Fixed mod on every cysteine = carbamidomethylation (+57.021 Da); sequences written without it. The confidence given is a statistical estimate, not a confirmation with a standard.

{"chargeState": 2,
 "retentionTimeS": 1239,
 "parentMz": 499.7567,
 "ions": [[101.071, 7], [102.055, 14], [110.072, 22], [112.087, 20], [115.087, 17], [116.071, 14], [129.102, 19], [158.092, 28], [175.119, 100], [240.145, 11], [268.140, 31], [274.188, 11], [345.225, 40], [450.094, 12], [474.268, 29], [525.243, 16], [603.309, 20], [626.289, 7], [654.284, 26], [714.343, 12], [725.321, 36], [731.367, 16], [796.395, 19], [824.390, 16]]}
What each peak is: immonium Q 101.07, immonium E 102.06, immonium R-NH3 112.09, y1-NH3 158.09, y1 175.12, a2 240.15, b2 268.14, y2 274.19, y3 345.23, y4 474.27, b4 525.24, y5 603.31, a5 626.29, b5 654.28, y6-NH3 714.34, b6 725.32, y6 731.37, a7 796.40, b7 824.39
Peptide call: [Gln->pyro-Glu]-QRQEEAVR [99%]
Molecular formula: C40H67N15O15
Calculated monoisotopic mass: 997.4941 Da
Explained intensity: 85%
Bond coverage: 6 of 7
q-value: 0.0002
Source protein: Uncharacterized protein (A0A3Q2GVX6)
Location: 121-128
Protein's organism: Equus caballus
Neutral mass: 997.499 Da
Stretches of unproven order: Q1-R2

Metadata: The sample derives from Equus caballus. Conditions of this sample: material: synovial fluid; extract: ProteoMiner depleted. The digestion used trypsin. Instrument for these spectra: Q Exactive.